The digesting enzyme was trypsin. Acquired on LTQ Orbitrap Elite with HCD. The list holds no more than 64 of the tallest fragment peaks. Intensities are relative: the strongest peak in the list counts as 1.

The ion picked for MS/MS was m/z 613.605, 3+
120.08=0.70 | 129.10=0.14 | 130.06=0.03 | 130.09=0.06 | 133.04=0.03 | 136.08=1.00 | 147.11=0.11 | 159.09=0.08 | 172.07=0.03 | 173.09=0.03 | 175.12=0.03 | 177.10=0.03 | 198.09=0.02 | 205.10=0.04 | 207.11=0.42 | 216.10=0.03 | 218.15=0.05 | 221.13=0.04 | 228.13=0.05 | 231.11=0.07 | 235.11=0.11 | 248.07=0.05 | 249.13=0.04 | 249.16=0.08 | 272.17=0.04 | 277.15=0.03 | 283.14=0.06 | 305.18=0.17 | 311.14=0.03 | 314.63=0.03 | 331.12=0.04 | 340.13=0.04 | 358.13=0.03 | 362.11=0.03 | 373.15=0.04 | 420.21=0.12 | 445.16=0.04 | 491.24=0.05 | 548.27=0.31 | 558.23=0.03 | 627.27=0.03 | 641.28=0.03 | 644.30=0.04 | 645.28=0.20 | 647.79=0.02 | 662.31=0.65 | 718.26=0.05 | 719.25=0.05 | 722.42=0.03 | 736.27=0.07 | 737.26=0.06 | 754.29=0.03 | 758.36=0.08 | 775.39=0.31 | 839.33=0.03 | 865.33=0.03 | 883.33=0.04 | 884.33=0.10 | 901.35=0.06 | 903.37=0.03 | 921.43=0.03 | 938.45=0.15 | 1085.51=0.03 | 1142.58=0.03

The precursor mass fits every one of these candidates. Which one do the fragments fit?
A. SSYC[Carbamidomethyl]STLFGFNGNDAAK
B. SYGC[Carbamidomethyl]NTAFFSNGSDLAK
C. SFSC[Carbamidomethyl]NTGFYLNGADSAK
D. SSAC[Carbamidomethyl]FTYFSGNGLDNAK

C

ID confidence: very strong, 99%
Peaks accounted for:
* 147.11 = y1
* 218.15 = y2
* 305.18 = y3
* 420.21 = y4
* 491.24 = y5
* 548.27 = y6
* 662.31 = y7
* 775.39 = y8
* 938.45 = y9
* 1085.51 = y10
* 235.11 = b2
* 754.29 = b7
* 901.35 = b8
* 129.10 = y1-H2O
* 130.09 = y1-NH3
* 644.30 = y7-H2O
* 645.28 = y7-NH3
* 758.36 = y8-NH3
* 921.43 = y9-NH3
* 736.27 = b7-H2O
* 737.26 = b7-NH3
* 883.33 = b8-H2O
* 884.33 = b8-NH3
* 207.11 = a2
* 172.07 = int. NG
* 198.09 = int. NT-H2O
* 216.10 = int. NT
* 228.13 = int. LN
* 248.07 = int. SC[Carbamidomethyl]
* 249.16 = int. YL-CO
* 277.15 = int. YL
* 283.14 = int. FY-CO
* 311.14 = int. FY
* 331.12 = int. GADS
* 362.11 = int. SC[Carbamidomethyl]N
* 120.08 = imm(F)
* 133.04 = imm(C(cam))
* 136.08 = imm(Y)